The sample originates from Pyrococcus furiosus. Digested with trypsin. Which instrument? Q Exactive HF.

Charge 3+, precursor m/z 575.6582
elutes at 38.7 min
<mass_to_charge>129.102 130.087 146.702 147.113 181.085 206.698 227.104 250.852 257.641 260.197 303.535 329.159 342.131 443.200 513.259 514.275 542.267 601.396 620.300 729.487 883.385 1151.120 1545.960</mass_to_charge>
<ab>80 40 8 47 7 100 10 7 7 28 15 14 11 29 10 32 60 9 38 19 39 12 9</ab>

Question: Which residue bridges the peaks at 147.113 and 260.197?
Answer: A gap of 113.084 fits leucine or isoleucine (L/I), residue mass 113.084.

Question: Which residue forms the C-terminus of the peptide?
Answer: Lysine, written K.

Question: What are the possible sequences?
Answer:
#1 DRGNVPEDIKDIILK (prob. 99%)

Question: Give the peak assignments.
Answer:
mz,ion
129.10,y1-H2O+
130.09,y1-NH3+
147.11,y1+
227.10,internal PE
260.20,y2+
329.16,b3+
342.13,internal PED
443.20,b4+
514.28,a5+
542.27,b5+
601.40,y5+
620.30,b11++
729.49,y6+
883.39,b8+